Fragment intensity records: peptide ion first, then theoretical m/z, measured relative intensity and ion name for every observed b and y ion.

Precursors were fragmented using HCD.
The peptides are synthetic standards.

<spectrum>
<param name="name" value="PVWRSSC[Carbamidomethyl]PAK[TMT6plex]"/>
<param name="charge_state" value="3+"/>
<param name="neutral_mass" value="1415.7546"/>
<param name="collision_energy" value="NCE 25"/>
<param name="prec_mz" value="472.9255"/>
<mz_values>873.404 713.373 660.358 610.824 544.366 539.309 521.250 517.784 485.732 447.313 437.205 383.208 376.276 357.190 352.702 272.686 197.128</mz_values>
<intensity_values>14 3 41 100 40 2 3 4 2 13 17 1 20 2 2 32 13</intensity_values>
<ion>"b7" "b6" "y9^2+" "y8^2+" "y3" "b4" "b9^2+" "y7^2+" "b8^2+" "y2" "b7^2+" "b3" "y1" "b6^2+" "y4^2+" "y3^2+" "b2"</ion>
</spectrum>

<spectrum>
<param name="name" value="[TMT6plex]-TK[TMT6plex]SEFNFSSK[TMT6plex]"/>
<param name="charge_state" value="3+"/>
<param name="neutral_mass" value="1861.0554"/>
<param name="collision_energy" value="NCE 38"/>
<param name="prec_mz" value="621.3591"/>
<mz_values>1174.594 1165.662 1087.562 958.520 904.550 811.451 766.430 743.901 700.385 697.408 688.476 656.869 583.335 550.340 526.313 463.308 452.779 388.258 376.276 344.742 331.218</mz_values>
<intensity_values>7 7 4 17 11 25 9 8 19 38 4 27 100 74 25 48 89 16 42 8 9</intensity_values>
<ion>"y8" "b6" "y7" "y6" "b4" "y5" "y9^2+" "b9^2+" "b8^2+" "y4" "b2" "b7^2+" "b6^2+" "y3" "b5^2+" "y2" "b4^2+" "b3^2+" "y1" "b2^2+" "b1"</ion>
</spectrum>

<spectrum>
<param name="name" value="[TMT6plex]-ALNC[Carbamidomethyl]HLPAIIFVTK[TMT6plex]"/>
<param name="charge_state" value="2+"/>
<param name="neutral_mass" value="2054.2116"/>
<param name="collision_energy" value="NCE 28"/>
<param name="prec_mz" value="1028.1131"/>
<mz_values>1641.935 1578.903 1527.892 1479.834 1367.861 1332.766 1230.802 1219.682 1117.718 1106.598 938.508 878.013 836.544 825.424 789.955 740.421 723.460 688.365 666.887 610.345 576.392 553.803 528.334 477.323 414.291 376.276 301.207</mz_values>
<intensity_values>4 7 7 5 8 10 12 11 100 4 93 10 14 40 3 4 17 17 9 4 11 3 12 31 14 25 7</intensity_values>
<ion>"y12" "b12" "y11" "b11" "y10" "b10" "y9" "b9" "y8" "b8" "b6" "y13^2+" "y5" "b5" "b12^2+" "b11^2+" "y4" "b4" "b10^2+" "b9^2+" "y3" "b8^2+" "b3" "y2" "b2" "y1" "b1"</ion>
</spectrum>

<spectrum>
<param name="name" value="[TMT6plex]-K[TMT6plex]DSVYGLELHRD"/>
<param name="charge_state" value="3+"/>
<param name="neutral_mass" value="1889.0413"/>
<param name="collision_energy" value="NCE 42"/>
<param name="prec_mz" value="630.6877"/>
<mz_values>1350.767 1303.628 1188.601 1108.640 1101.569 1051.619 1002.500 888.555 839.437 800.959 789.487 782.416 732.429 702.455 675.887 669.331 652.318 611.366 587.428 554.824 540.289 526.313 444.781 427.205 395.247 351.731 294.218 290.146 214.106 134.045</mz_values>
<intensity_values>1 4 10 4 2 2 11 3 13 3 5 3 6 9 30 7 2 25 8 47 19 18 20 9 38 100 7 10 1 3</intensity_values>
<ion>"b8" "y11" "y10" "b6" "y9" "b5" "y8" "b4" "y7" "b10^2+" "b3" "y6" "b9^2+" "b2" "b8^2+" "y5" "y11^2+" "b7^2+" "b1" "b6^2+" "y4" "b5^2+" "b4^2+" "y3" "b3^2+" "b2^2+" "b1^2+" "y2" "y3^2+" "y1"</ion>
</spectrum>

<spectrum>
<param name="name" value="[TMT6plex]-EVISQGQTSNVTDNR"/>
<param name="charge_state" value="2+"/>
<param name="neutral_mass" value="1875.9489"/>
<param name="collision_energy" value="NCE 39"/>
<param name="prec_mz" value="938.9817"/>
<mz_values>1588.802 1518.751 1419.682 1372.727 1306.598 1273.659 1219.566 1159.616 1091.508 1072.584 1034.486 971.536 906.428 843.477 805.380 786.456 718.348 658.397 604.305 571.365 505.237 458.281 404.189 359.213 289.162 175.119</mz_values>
<intensity_values>1 3 5 1 10 2 2 1 7 3 1 6 3 6 4 8 2 12 4 28 6 53 4 63 100 14</intensity_values>
<ion>"b13" "y14" "y13" "b11" "y12" "b10" "y11" "b9" "y10" "b8" "y9" "b7" "y8" "b6" "y7" "b5" "y6" "b4" "y5" "b3" "y4" "b2" "y3" "b1" "y2" "y1"</ion>
</spectrum>

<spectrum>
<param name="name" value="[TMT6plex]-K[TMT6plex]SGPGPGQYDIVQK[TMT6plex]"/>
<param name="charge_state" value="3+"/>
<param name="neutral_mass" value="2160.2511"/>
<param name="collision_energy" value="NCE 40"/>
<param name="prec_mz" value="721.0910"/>
<mz_values>1574.838 1558.863 1445.779 1430.784 1333.731 1330.752 1276.710 1179.657 1167.689 1122.636 1039.630 994.577 893.499 885.556 831.514 829.469 828.534 779.935 731.482 723.393 716.487 715.896 674.460 665.880 603.403 587.428 584.348 520.319 504.334 491.808 443.282 414.771 376.276 366.244 337.734 294.218</mz_values>
<intensity_values>1 1 7 2 2 1 3 3 5 2 5 17 1 17 21 3 2 10 17 100 25 2 8 9 48 17 46 25 57 4 41 6 46 31 7 4</intensity_values>
<ion>"y13" "b11" "b10" "y11" "y10" "b9" "y9" "y8" "b8" "y7" "b7" "y6" "b13^2+" "b5" "y5" "b12^2+" "b4" "b11^2+" "b3" "b10^2+" "y4" "y11^2+" "b2" "b9^2+" "y3" "b1" "b8^2+" "b7^2+" "y2" "b6^2+" "b5^2+" "b4^2+" "y1" "b3^2+" "b2^2+" "b1^2+"</ion>
</spectrum>

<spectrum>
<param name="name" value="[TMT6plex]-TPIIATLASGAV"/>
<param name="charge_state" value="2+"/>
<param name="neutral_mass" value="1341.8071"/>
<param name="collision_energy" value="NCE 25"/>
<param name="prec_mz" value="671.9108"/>
<mz_values>1225.735 1154.698 1097.677 1010.645 939.608 826.524 725.476 654.439 541.355 404.214 333.177 331.218 246.145 189.123 118.086</mz_values>
<intensity_values>6 12 25 75 56 100 69 38 19 31 44 12 6 25 12</intensity_values>
<ion>"b11" "b10" "b9" "b8" "b7" "b6" "b5" "b4" "b3" "y5" "y4" "b1" "y3" "y2" "y1"</ion>
</spectrum>

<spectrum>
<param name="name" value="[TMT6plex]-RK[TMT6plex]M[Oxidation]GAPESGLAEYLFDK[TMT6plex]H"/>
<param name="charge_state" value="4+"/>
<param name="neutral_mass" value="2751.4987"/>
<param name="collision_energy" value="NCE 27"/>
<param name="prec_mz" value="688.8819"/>
<mz_values>989.545 933.003 888.514 866.484 851.472 786.950 775.430 751.432 694.890 660.033 628.362 622.338 567.983 526.292 524.969 513.335 444.761 388.219 314.684 257.171 156.077</mz_values>
<intensity_values>14 43 29 71 86 29 71 29 14 29 43 43 71 29 29 29 29 57 14 29 100</intensity_values>
<ion>"b14^2+" "b13^2+" "y5" "b17^3+" "b12^2+" "b11^2+" "y4" "b10^2+" "b9^2+" "b14^3+" "y3" "b13^3+" "b12^3+" "y6^2+" "b11^3+" "y2" "y5^2+" "y4^2+" "y3^2+" "y2^2+" "y1"</ion>
</spectrum>

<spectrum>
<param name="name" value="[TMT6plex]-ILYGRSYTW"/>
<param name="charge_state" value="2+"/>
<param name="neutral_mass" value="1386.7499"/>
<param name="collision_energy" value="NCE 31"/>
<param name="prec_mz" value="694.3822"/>
<mz_values>1082.620 1045.510 932.426 769.363 676.423 619.402 592.337 541.813 460.282 456.338 416.766 343.254 306.145 205.097</mz_values>
<intensity_values>6 100 37 15 12 21 31 12 9 42 30 64 36 22</intensity_values>
<ion>"b7" "y8" "y7" "y6" "b4" "b3" "b8^2+" "b7^2+" "b6^2+" "b2" "b5^2+" "b1" "y2" "y1"</ion>
</spectrum>

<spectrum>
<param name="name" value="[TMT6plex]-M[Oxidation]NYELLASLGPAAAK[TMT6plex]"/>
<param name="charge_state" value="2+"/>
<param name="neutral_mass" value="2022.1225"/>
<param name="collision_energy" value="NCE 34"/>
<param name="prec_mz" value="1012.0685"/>
<mz_values>1646.932 1369.825 1240.783 1167.592 1127.699 1080.560 1014.615 1009.523 943.577 896.439 856.545 783.354 743.461 686.440 654.312 518.350 491.249 447.313 377.206 376.276</mz_values>
<intensity_values>5 9 15 9 29 11 54 12 56 24 35 20 100 56 6 41 6 50 11 87</intensity_values>
<ion>"y14" "y12" "y11" "b8" "y10" "b7" "y9" "b6" "y8" "b5" "y7" "b4" "y6" "y5" "b3" "y3" "b2" "y2" "b1" "y1"</ion>
</spectrum>

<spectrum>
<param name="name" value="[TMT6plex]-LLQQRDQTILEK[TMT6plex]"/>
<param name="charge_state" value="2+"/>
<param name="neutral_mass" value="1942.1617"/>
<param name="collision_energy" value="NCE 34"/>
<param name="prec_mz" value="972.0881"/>
<mz_values>983.584 960.593 784.454 618.402 505.318 456.338 376.276 343.254</mz_values>
<intensity_values>43 29 29 29 43 14 100 29</intensity_values>
<ion>"b6" "y6" "b11^2+" "y3" "y2" "b2" "y1" "b1"</ion>
</spectrum>

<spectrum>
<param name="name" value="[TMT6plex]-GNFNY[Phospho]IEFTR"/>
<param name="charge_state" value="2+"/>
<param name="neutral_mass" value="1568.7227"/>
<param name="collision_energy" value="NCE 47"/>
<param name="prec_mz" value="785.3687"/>
<mz_values>1169.503 1147.502 1018.460 908.391 905.376 665.362 662.346 552.278 548.303 423.235 401.235 287.192 276.167 175.119</mz_values>
<intensity_values>2 2 4 2 19 4 100 9 33 33 54 31 20 88</intensity_values>
<ion>"y8" "b7" "b6" "y6" "b5" "y5" "b4" "y4" "b3" "y3" "b2" "b1" "y2" "y1"</ion>
</spectrum>

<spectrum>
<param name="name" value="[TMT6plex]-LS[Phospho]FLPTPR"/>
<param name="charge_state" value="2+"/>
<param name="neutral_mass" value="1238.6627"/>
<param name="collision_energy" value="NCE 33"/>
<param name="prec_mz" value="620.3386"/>
<mz_values>770.405 730.425 657.321 583.356 510.253 470.272 343.254 272.172 175.119</mz_values>
<intensity_values>57 57 11 31 20 100 72 61 47</intensity_values>
<ion>"b4" "y6" "b3" "y5" "b2" "y4" "b1" "y2" "y1"</ion>
</spectrum>

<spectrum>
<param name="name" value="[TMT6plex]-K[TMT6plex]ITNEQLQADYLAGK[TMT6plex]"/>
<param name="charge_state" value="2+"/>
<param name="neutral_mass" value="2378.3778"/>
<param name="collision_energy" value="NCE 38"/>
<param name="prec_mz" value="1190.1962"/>
<mz_values>1599.911 1413.847 1335.747 1285.788 1207.688 1172.704 1094.604 1044.645 966.546 938.533 915.603 895.509 881.991 801.560 800.459 780.482 742.945 707.427 700.512 643.398 617.418 587.428 504.334 433.297 376.276</mz_values>
<intensity_values>20 16 6 15 10 36 11 28 19 5 26 22 9 15 52 73 5 22 30 12 34 100 69 87 40</intensity_values>
<ion>"b10" "b8" "y10" "b7" "y9" "b6" "y8" "b5" "y7" "b12^2+" "b4" "y6" "b11^2+" "b3" "b10^2+" "y5" "b9^2+" "b8^2+" "b2" "b7^2+" "y4" "b1" "y3" "y2" "y1"</ion>
</spectrum>